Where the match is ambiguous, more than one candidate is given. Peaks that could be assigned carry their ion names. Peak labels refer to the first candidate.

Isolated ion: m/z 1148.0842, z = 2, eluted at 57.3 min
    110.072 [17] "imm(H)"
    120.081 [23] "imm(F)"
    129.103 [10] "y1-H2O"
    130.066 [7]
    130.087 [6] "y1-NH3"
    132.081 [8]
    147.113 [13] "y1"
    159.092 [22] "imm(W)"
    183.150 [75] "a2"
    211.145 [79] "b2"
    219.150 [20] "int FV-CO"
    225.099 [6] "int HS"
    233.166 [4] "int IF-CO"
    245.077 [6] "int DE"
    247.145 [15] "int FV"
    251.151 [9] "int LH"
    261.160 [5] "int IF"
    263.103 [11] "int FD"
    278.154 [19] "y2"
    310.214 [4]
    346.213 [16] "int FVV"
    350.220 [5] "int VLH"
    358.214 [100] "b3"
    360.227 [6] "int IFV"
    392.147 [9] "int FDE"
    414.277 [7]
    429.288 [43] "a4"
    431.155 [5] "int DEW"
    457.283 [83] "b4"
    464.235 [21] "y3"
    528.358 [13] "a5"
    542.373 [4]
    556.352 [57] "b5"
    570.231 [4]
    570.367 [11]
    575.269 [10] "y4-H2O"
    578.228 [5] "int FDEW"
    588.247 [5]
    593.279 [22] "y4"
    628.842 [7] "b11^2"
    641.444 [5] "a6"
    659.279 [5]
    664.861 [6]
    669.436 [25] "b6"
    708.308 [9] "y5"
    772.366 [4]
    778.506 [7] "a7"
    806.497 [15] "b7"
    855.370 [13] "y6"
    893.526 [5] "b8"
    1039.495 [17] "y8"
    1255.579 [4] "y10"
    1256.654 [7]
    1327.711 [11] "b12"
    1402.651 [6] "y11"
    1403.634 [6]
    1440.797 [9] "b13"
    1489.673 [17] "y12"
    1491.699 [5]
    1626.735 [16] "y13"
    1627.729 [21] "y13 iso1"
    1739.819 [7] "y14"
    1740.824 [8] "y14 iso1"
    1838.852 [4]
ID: PIFVVLHSFTDAIFDEWMK, 0.99
Modified residues: none
Chemical formula: C111H159N23O28S
Calculated mass: 2294.1446 Da
Share of listed intensity explained: 91%
Bond coverage: 16 of 18
Protein match: L-dopachrome tautomerase (DCT, P40126)
Residues: 390-408
Organism: Homo sapiens
Precursor neutral mass: 2294.154 Da

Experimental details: The sample analysed here came from Homo sapiens. Fragmentation method: HCD.